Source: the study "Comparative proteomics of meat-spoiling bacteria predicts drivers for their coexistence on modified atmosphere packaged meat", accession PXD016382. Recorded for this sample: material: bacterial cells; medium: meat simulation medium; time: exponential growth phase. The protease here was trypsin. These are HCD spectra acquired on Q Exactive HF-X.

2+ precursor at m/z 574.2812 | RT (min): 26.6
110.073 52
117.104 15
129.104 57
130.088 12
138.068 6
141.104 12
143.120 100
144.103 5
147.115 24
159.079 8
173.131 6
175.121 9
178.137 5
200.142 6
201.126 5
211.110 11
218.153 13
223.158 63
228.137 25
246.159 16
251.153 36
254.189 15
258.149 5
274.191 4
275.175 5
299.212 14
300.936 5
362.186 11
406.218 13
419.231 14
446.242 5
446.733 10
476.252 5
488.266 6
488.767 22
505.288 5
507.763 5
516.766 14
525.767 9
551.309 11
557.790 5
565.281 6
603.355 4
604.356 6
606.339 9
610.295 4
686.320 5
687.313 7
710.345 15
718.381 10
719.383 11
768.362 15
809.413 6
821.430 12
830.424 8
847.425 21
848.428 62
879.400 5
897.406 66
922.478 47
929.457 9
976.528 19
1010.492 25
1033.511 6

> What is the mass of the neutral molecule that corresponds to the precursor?
The neutral mass is 1146.548 Da, from (m/z − 1.00728) × 2.

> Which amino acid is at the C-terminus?
Arginine (R).

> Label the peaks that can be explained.
175.121 → y1+ +R
246.159 → y2+ +A
476.252 → y4+ +TE
768.362 → y6+ +YE
897.406 → y7+ +E
1010.492 → y8+ +I
251.153 → b2+ +HI
879.400 → y7-H2O+
362.186 → b3-H2O+
223.158 → a2+
110.073 → immonium H

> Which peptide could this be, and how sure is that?
HIEYETEAR
Assignment confidence: 0.99